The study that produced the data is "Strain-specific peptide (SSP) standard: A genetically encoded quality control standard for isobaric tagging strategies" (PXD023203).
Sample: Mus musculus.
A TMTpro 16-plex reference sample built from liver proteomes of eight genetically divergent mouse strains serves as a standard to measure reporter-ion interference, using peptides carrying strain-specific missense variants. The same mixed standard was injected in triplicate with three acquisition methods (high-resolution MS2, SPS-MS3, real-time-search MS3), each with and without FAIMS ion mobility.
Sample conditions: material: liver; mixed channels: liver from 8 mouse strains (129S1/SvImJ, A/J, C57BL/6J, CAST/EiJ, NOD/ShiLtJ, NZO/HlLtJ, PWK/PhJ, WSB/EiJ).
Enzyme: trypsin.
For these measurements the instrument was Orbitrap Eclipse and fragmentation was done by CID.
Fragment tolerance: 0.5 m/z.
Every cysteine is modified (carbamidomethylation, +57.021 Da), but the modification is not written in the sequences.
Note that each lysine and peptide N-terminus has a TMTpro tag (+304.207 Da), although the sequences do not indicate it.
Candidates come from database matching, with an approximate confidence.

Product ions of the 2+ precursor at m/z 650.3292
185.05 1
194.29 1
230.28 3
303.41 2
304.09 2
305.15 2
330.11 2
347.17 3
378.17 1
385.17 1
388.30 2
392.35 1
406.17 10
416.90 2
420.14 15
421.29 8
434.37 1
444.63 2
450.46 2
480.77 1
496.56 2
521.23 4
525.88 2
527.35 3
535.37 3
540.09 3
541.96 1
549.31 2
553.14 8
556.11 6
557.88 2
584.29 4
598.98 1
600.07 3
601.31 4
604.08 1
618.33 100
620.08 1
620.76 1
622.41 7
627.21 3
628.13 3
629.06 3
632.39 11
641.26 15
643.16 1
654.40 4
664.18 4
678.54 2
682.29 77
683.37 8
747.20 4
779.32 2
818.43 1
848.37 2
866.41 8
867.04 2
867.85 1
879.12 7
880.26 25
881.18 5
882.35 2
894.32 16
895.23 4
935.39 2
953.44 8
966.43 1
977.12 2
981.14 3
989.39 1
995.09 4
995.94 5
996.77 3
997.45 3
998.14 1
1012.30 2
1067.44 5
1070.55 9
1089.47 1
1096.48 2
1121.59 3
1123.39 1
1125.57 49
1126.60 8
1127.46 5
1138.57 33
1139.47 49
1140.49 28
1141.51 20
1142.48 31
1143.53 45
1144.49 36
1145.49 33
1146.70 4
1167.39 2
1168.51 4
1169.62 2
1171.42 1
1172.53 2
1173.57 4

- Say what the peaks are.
  y3 +GDR 347.17; y5 +SS 521.23; y6 +P 618.33; y7 +E 747.20; y8 +F 894.32; b1 +T 406.17; b3 +FE 682.29; b5 +PS 866.41; b6 +S 953.44; b8 +GD 1125.57; b2-18 535.37; b5-18 848.37; b6-18 935.39; a3 654.40; precursor-18^2+ 641.26; b3 isotope 683.37; y8 isotope 895.23; b8 isotope 1126.60

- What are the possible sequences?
  TFEPSSGDR
Match confidence: 0.99
Not ruled out: none

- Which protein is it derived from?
  Gasdermin-D (Gsdmd, Q9D8T2), residues 240 to 248.

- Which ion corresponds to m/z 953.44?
  m/z 953.44 is due to b6, that is, the first 6 residues (TFEPSS), charge 1+.